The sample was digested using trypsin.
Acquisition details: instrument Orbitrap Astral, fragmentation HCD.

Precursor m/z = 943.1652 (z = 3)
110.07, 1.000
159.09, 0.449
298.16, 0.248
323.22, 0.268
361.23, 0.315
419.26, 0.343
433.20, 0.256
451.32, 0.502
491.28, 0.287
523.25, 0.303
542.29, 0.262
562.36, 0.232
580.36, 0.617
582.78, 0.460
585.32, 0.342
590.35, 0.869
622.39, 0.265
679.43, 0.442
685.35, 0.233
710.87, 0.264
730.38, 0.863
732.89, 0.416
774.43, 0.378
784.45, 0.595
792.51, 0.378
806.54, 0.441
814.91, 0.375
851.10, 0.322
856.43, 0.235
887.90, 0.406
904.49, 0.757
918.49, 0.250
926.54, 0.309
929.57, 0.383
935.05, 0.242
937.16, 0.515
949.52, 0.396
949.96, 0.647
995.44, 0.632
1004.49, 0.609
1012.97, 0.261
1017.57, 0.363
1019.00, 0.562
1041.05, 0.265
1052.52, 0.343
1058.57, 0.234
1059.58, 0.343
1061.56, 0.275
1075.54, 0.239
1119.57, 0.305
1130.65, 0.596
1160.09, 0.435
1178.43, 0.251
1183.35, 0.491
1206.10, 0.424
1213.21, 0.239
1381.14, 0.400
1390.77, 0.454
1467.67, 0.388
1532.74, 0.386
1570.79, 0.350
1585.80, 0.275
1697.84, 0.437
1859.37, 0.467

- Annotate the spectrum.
  110.07 [imm(H)], 159.09 [imm(W)], 451.32 [y1], 580.36 [y2], 590.35 [b3], 679.43 [y3], 792.51 [y4], 904.49 [b5], 929.57 [y5], 937.16 [precursor-H2O(3+)], 949.96 [b14(2+)], 1017.57 [b6], 1119.57 [y16(2+)], 1130.65 [b7], 1160.09 [y17-H2O(2+)], 1697.84 [y12]

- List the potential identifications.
  [+304.2071]-GEVWQLLAGC[+57.0215]HNNDHLVEK[+304.2071] [0.99]

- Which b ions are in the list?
  b3, b5, b6, b7 and b14.

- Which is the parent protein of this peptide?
  Rab GTPase-activating protein 1 (RABGAP1, Q9Y3P9), residues 573 to 591.

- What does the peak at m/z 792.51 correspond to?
  That's y4 at m/z 792.51, in other words the last 4 residues (LVEK), charge 1+.